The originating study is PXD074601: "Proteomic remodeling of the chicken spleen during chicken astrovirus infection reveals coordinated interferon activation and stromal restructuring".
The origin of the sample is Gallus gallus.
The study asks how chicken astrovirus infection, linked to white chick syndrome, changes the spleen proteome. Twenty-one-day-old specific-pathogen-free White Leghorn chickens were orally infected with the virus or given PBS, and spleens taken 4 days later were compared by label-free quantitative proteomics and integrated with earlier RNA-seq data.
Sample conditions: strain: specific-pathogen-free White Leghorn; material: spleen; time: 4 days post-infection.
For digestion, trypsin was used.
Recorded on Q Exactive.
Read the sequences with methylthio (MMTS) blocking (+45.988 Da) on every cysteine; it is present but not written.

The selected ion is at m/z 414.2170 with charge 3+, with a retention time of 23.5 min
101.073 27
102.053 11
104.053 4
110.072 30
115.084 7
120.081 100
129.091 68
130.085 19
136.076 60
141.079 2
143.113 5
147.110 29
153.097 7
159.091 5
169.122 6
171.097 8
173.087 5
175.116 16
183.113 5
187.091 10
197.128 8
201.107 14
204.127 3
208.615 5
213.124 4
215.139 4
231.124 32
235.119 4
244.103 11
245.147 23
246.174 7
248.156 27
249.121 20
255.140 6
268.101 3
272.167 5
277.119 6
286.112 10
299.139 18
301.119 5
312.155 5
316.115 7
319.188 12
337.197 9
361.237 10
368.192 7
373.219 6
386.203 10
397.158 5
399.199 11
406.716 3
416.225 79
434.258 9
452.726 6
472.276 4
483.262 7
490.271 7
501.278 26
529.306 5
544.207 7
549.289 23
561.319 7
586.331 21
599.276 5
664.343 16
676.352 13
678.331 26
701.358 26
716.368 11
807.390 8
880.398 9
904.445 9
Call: AKHPMDAEITK
Confidence in the match: 99%
Formula: C53H89N15O17S; Precursor error: +0.8 ppm; Intensity explained: 18%; Cleavages seen: 7 of 10; Residues the ladder does not order: A1-H3, A7-E8
Peaks accounted for: imm M (104.053) | imm H (110.072) | y1-NH3 (130.085) | y1 (147.110) | b2-NH3 (183.113) | y2 (248.156) | b3-H2O (319.188) | b3 (337.197) | y8^2 (452.726) | y4-H2O (472.276) | y5 (561.319) | y6 (676.352) | y7 (807.390) | b8 (880.398) | y8 (904.445)